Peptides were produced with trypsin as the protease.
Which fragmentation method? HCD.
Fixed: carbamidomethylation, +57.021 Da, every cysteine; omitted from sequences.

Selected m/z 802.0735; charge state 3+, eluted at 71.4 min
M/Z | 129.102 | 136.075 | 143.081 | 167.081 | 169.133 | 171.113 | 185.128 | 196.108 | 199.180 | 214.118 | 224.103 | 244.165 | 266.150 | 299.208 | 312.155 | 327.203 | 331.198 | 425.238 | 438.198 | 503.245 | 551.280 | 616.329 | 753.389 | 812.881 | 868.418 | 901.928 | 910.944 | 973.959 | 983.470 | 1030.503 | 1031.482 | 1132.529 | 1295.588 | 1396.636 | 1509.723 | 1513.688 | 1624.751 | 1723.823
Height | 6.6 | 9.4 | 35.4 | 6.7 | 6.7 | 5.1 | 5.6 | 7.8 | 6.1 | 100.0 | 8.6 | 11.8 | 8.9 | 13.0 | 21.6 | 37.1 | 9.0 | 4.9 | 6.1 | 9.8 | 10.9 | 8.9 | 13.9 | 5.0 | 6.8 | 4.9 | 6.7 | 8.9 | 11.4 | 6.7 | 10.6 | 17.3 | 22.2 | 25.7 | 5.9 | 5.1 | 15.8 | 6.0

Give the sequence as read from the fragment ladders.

For precursor m/z 802.0735 and charge 3+: neutral mass 2403.199 Da.

y series read C-terminus first; origin at water plus a proton (19.018):
y2 244.165: +225.147 = a gap that may be K + P (this step gives no order)
y3 331.198: +87.033 = S
y5 503.245: +172.047 = a gap that may be D + G (this step gives no order)
y6 616.329: +113.084 = L/I
y7 753.389: +137.060 = H
y8 868.418: +115.029 = D
y9 1031.482: +163.064 = Y
y10 1132.529: +101.047 = T
y11 1295.588: +163.059 = Y
y12 1396.636: +101.048 = T
y13 1509.723: +113.087 = L/I
y14 1624.751: +115.028 = D
y15 1723.823: +99.072 = V
Step from the last y ion to MH+: 680.38 = residues left unassigned

b ions, from the N-terminus, starting at a proton (1.007):
b ion 143.081: +142.074 = tentatively A + A
b ion 214.118: +71.037 = A
b ion 327.203: +113.085 = L/I

Joining the ladders at b 327.203 and y 1723.823: 354.19 = residues left unassigned

Result: [gap 142.074]AL[gap 354.19]VDLTYTYDHL[gap 172.047]S[gap 225.147], incomplete where a mass is shown. Mass does not tell L from I, so L stands for either.

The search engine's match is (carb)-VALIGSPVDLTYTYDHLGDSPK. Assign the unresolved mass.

Gap 142.074 -> (carb)-V (142.074)
Gap 354.19 -> IGSP (354.190)
Gap 172.047 -> GD (172.048)
Gap 225.147 -> PK (225.148)
The whole peptide comes to 2403.196 Da, against 2403.199 measured.

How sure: 0.99
Labelled peaks:
mz,ion
244.17,y2+
331.20,y3+
503.25,y5+
616.33,y6+
753.39,y7+
868.42,y8+
1031.48,y9+
1132.53,y10+
1295.59,y11+
1396.64,y12+
1509.72,y13+
1624.75,y14+
812.88,y14++
1723.82,y15+
910.94,y16++
143.08,b1+
214.12,b2+
327.20,b3+
129.10,y1-H2O+
901.93,y16-H2O++
973.96,y18-H2O++
1030.50,y19-H2O++
196.11,b2-H2O+
299.21,a3+
171.11,internal-IG
185.13,internal-AL
312.16,internal-PVD
425.24,internal-PVDL
136.08,Imm-Y